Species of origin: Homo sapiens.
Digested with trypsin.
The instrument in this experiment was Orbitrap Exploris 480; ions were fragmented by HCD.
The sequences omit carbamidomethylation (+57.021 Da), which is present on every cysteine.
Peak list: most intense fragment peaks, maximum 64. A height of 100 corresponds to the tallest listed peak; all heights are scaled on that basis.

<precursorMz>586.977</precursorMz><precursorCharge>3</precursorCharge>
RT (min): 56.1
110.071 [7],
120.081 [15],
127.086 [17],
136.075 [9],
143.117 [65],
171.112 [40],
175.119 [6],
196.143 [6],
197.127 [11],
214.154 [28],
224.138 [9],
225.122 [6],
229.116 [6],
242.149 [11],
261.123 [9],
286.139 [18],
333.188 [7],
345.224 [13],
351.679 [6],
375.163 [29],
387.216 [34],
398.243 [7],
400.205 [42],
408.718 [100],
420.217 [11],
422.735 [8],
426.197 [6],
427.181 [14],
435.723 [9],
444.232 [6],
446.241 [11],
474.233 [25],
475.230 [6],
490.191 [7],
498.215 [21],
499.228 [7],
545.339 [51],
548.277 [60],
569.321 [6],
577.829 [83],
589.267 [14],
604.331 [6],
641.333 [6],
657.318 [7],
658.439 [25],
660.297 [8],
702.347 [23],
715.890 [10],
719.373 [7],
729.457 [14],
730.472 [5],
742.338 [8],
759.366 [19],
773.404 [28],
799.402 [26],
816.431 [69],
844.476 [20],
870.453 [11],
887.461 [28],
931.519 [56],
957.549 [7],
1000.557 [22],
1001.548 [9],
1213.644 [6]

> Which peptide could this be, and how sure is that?
GLDPYNVLAPK[Carbamyl]GASGTR, probability 0.90

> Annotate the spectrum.
136.075 Y immonium, 143.117 a2, 171.112 b2, 175.119 y1, 229.116 int. LD, 261.123 int. PY, 286.139 b3, 333.188 y3, 351.679 y7-NH3++, 375.163 int. PYN, 400.205 y8-NH3++, 408.718 y8++, 420.217 y4, 435.723 y9-NH3++, 444.232 y9++, 474.233 y5-NH3, 490.191 int. DPYN, 548.277 y6, 660.297 b6, 702.347 y7-NH3, 719.373 y7, 742.338 b7-NH3, 759.366 b7, 799.402 y8-NH3, 816.431 y8, 870.453 y9-NH3, 887.461 y9, 1000.557 y10, 1213.644 y12

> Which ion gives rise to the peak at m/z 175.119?
What appears at m/z 175.119 is y1, namely the last residue (R), charge 1+.